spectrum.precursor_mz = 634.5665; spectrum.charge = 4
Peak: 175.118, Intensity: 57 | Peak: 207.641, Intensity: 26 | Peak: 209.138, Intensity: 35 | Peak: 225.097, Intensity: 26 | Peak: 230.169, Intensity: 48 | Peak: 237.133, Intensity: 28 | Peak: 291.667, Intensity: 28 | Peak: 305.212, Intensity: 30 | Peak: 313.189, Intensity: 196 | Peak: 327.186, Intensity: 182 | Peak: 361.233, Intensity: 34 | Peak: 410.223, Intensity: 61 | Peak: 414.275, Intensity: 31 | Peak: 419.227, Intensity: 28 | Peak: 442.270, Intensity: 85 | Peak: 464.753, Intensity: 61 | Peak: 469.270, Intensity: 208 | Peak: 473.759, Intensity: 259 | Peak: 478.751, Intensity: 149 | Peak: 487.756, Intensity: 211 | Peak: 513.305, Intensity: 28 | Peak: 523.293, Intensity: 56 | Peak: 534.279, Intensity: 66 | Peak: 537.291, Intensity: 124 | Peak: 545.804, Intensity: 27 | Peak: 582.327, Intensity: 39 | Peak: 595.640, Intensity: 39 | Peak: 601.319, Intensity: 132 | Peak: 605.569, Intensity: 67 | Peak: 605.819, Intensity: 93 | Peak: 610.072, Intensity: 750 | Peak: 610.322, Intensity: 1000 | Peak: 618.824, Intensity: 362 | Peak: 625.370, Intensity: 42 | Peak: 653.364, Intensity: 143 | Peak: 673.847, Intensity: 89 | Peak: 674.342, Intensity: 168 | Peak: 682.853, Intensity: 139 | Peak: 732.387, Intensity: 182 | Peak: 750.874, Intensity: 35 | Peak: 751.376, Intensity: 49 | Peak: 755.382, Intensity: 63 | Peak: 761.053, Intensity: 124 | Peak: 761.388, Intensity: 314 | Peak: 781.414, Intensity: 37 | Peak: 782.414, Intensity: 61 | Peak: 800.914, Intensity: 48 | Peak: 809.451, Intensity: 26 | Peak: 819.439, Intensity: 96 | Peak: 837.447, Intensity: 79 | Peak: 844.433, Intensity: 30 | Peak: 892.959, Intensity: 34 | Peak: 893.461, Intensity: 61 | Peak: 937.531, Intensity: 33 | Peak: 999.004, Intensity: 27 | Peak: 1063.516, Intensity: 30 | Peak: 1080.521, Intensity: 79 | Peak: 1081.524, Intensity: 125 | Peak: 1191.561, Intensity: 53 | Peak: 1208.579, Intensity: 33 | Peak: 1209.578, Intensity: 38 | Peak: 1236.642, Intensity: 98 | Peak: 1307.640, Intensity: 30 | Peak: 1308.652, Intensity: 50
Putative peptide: (tmtpro)-HAS(ph)APSHVQPSDSEK(tmtpro)NR
ID confidence: very high, 99%
PTMs: a TMTpro tag on the N-terminus, phosphorylation on S3 and a TMTpro tag on K15; Formula: C91[13C]14H170N29[15N]4O37P; Precursor mass error: -6.1 ppm; Bond coverage: 11 of 16; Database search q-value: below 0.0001
Ions assigned: 175.118: y_1, 209.138: int HV-CO, 225.097: int SH, 237.133: int HV, 291.667: b_3-H3PO4++, 305.212: whole tag, 327.186: b_4-H3PO4++, 361.233: y_3++, 414.275: a_1, 419.227: b_6-H3PO4++, 442.270: b_1, 469.270: y_5++, 487.756: b_7-H3PO4++, 513.305: b_2, 534.279: y_11+++, 537.291: b_8-H3PO4++, 582.327: b_3-H3PO4, 595.640: y_13+++, 601.319: b_9-H3PO4++, 610.072: parent-H3PO4++++, 610.322: parent-H3PO4++++ M+1, 618.824: y_8++, 653.364: b_4-H3PO4, 673.847: y_9-H2O++, 674.342: y_9-NH3++, 682.853: y_9++, 732.387: y_10++, 750.874: b_12-H3PO4++, 751.376: b_12-H3PO4++ M+1, 800.914: y_11++, 837.447: b_6-H3PO4, 844.433: y_12++, 892.959: y_13++, 893.461: y_13++ M+1, 937.531: y_5, 1236.642: y_8

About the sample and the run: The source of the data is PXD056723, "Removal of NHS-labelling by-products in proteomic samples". Species listed for the study: Homo sapiens and Bos taurus. Conditions of this sample: strain: Expi293; material: cell line tryptic peptides; treatment: pooled quench conditions; extract: phosphopeptide enriched (Zr IMAC); pooled channels: Tris, hydroxylamine, methylamine quench. Proteolytic enzyme: trypsin. How were the spectra acquired? On Orbitrap Ascend, using HCD.